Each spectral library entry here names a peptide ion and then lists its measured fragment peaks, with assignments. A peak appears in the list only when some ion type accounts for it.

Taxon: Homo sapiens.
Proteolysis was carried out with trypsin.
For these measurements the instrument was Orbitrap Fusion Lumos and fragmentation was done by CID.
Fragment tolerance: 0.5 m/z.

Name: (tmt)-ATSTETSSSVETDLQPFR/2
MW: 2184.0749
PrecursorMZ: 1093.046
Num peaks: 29
402.25 283 b_2
403.20 71 b_2 isotope
419.27 175 y_3
489.21 61 b_3
547.26 65 y_4
590.39 59 b_4
660.42 999 y_5
691.45 65 a_5
702.39 56 b_5-NH3
719.45 311 b_5
775.51 104 y_6
820.56 183 b_6
876.55 221 y_7
907.45 97 b_7
977.51 90 b_8-NH3
978.55 66 b_8-NH3 isotope
994.47 79 b_8
1005.68 132 y_8
1104.63 61 y_9
1162.69 120 b_10-H2O
1180.64 60 b_10
1191.68 63 y_10
1278.73 100 y_11
1309.68 110 b_11
1365.75 145 y_12
1410.69 60 b_12
1411.77 58 b_12 isotope
1466.69 106 y_13
1525.76 316 b_13
P(correct): 0.99

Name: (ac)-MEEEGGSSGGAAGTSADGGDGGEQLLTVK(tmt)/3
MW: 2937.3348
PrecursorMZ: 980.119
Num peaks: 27
376.28 999 y_1
377.30 301 y_1 isotope
432.29 125 b_3
475.34 431 y_2
476.42 142 y_2 isotope
561.32 114 b_4
576.43 562 y_3
577.50 181 y_3 isotope
675.34 197 b_6
676.28 101 b_6 isotope
689.52 411 y_4
762.30 224 b_7
795.21 111 y_14++
802.56 124 y_5
831.34 159 b_8-H2O
832.38 105 b_8-H2O isotope
838.77 421 y_15++
849.34 144 b_8
889.20 219 y_16++
953.43 784 y_18++
1034.43 207 b_11
1045.94 503 y_21++
1105.47 494 b_12
1106.53 287 b_12 isotope
1173.81 380 y_9
1189.95 273 y_25++
1263.50 191 b_14
P(correct): 0.99

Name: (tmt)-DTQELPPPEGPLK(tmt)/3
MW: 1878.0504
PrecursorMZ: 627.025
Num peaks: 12
408.95 20 b_5++
457.54 39 b_6++
484.10 61 y_7++
532.68 999 y_8++
586.49 56 y_3
587.45 25 y_3 isotope
703.40 26 b_4
816.50 325 b_5
869.61 13 y_6
913.55 20 b_6
914.51 14 b_6 isotope
966.63 24 y_7
P(correct): 0.99

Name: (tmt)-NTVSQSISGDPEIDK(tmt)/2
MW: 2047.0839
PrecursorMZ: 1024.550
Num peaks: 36
344.23 21 b_1
376.30 130 y_1
445.36 37 b_2
491.35 36 y_2
544.34 61 b_3
604.42 59 y_3
631.37 44 b_4
741.37 25 b_5-H2O
759.49 70 b_5
812.61 29 y_5-H2O
828.52 16 b_6-H2O
830.58 999 y_5
831.55 55 y_5 isotope
846.53 79 b_6
931.62 27 a_7
941.55 58 b_7-H2O
945.69 45 y_6
959.56 112 b_7
1002.54 61 y_7
1046.61 68 b_8
1089.65 134 y_8
1090.57 11 y_8 isotope
1103.72 15 b_9
1200.67 45 b_10-H2O
1202.76 45 y_9
1218.67 982 b_10
1219.54 101 b_10 isotope
1289.78 92 y_10
1417.72 21 y_11
1444.75 53 b_12
1504.77 96 y_12
1557.86 39 b_13
1603.83 27 y_13
1672.86 182 b_14
1673.75 23 b_14 isotope
1704.89 31 y_14
P(correct): 0.99